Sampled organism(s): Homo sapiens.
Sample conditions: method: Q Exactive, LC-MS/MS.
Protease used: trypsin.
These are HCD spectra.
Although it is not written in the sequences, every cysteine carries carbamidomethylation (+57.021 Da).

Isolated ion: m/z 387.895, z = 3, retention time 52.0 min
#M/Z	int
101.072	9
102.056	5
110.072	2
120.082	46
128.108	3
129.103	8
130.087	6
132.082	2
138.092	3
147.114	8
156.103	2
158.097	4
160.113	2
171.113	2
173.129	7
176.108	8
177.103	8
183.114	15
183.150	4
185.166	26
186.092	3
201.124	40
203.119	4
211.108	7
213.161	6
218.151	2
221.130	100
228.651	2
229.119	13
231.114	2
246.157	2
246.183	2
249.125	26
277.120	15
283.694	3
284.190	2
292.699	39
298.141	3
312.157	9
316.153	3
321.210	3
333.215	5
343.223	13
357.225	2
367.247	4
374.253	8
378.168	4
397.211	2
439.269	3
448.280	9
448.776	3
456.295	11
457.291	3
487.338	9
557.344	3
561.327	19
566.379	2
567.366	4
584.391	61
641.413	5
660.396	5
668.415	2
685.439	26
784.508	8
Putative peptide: TFEVTPIRAK (almost certain, 99%)
PTMs: none; Chemical formula: C53H88N14O15; Cleavages seen: 8 of 9; Protein's organism: Homo sapiens
Interpreted peaks: 102.06 is immonium E, 120.08 is immonium F, 129.10 is y1-H2O, 130.09 is y1-NH3, 147.11 is y1, 201.12 is y2-NH3, 211.11 is EV-H2O internal, 218.15 is y2, 221.13 is a2, 229.12 is EV internal, 231.11 is b2-H2O, 249.13 is b2, 277.12 is FE internal, 292.70 is y5²⁺, 343.22 is y6²⁺, 357.23 is y3-NH3, 367.25 is PIR internal, 374.25 is y3, 378.17 is b3, 487.34 is y4, 567.37 is y5-NH3, 584.39 is y5, 668.42 is y6-NH3, 685.44 is y6, 784.51 is y7